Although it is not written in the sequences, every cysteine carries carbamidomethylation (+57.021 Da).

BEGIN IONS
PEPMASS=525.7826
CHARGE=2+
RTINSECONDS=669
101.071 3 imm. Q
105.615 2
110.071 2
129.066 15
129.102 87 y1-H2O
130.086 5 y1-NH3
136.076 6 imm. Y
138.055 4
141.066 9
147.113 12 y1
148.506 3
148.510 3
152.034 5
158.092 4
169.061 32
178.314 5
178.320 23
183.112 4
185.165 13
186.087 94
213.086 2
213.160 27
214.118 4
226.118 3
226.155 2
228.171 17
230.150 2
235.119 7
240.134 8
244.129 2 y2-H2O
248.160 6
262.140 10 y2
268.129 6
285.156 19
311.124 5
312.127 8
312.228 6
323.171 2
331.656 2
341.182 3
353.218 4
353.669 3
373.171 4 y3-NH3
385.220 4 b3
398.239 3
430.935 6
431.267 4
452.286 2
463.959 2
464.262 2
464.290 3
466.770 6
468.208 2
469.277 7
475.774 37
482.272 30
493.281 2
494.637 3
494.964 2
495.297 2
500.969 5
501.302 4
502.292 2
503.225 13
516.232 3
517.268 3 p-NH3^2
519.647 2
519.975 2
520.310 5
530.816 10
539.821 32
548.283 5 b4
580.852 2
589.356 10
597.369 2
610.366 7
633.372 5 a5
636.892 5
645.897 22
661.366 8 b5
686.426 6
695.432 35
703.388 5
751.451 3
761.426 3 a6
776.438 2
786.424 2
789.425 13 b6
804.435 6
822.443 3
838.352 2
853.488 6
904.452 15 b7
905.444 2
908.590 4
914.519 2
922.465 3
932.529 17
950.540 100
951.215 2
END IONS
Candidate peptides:
1. VREYLQDK [0.90]
Mods: none | Theoretical neutral mass: 1049.5506 Da | Precursor error: +0.1 ppm

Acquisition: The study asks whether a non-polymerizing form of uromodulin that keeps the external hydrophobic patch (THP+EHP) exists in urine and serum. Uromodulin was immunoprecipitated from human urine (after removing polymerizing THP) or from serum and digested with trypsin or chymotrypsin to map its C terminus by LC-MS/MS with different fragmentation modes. Recorded for this sample: organism: Homo sapiens; method: Orbitrap Fusion Lumos, trypsin digest, EThcD. Protease for the digest: trypsin. The data were collected using HCD fragmentation.